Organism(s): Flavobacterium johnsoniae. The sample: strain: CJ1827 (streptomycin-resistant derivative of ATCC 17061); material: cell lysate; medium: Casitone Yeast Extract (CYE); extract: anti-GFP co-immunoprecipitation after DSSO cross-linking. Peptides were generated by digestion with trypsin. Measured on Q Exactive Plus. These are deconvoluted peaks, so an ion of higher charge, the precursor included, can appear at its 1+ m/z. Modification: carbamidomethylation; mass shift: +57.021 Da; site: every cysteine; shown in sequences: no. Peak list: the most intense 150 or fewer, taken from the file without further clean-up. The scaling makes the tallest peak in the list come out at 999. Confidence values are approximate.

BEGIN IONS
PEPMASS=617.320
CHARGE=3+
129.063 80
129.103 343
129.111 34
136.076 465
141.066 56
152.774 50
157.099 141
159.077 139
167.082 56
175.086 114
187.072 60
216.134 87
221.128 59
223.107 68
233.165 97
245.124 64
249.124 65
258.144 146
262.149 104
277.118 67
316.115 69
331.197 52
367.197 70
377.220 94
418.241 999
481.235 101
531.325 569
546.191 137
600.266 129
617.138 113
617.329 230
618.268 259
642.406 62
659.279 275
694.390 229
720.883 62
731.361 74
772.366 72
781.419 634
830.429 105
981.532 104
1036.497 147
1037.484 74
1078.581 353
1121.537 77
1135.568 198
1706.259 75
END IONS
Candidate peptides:
#1 DNW[Oxidation]NILPSLSYIGVSR	0.70
What each peak is:
mz,ion
262.149,y2
418.241,y4
531.325,y5
694.390,y6
781.419,y7
981.532,y9
1078.581,y10
546.191,b4
659.279,b5
772.366,b6
245.124,y2-NH3
129.103,internal-GV-CO
157.099,internal-GV
136.076,Y immonium